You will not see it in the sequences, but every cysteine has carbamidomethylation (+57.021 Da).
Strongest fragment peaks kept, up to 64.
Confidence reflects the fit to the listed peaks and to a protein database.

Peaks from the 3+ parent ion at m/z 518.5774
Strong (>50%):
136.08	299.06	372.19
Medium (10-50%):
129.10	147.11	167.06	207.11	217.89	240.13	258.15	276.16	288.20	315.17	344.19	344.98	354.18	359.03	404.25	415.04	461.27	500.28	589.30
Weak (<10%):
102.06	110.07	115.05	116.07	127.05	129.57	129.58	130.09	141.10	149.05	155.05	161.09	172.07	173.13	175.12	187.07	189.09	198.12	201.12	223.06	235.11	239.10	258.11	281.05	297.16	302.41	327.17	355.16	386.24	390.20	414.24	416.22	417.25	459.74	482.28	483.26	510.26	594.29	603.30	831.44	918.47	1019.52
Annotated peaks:
y1 +R	175.12
y2 +L	288.20
y3 +E	417.25
y5 +GD	589.30
y6 +K[GG]	831.44
y6 2+	416.22
y7 +S	918.47
y7 2+	459.74
y8 +T	1019.52
y8 2+	510.26
y10 2+ +GE	603.30
b2 +YA	235.11
y10-H2O 2+	594.29
a2	207.11
immonium E	102.06
immonium Y	136.08
Match: YANGETSK[GG]GDELR
Est. probability: 0.99
PTMs: a diglycine remnant of ubiquitin on K8 | Monoisotopic mass: 1552.7118 Da | Bond coverage: 9 of 12 | Source protein: Zinc finger MYM-type protein 3 (ZMYM3, Q14202) | Observed mass: 1552.710 Da | Order not shown by the fragments: Y1-A2, G4-E5, G9-D10

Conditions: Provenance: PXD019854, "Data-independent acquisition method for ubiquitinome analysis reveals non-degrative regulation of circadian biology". The biological source of the sample is Homo sapiens. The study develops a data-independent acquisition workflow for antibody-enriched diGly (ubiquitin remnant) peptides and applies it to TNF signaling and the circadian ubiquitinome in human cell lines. The sample: strain: U2OS; material: cells; treatment: MG132 (proteasome inhibitor); dose: 10 µM; time: 4 h; medium: DMEM with 10% fetal bovine serum; extract: diGly (K-ε-GG) antibody enrichment; fraction: pool P2. The proteins were cleaved with trypsin. The fragmentation method was HCD, and the measurements were made on Q Exactive.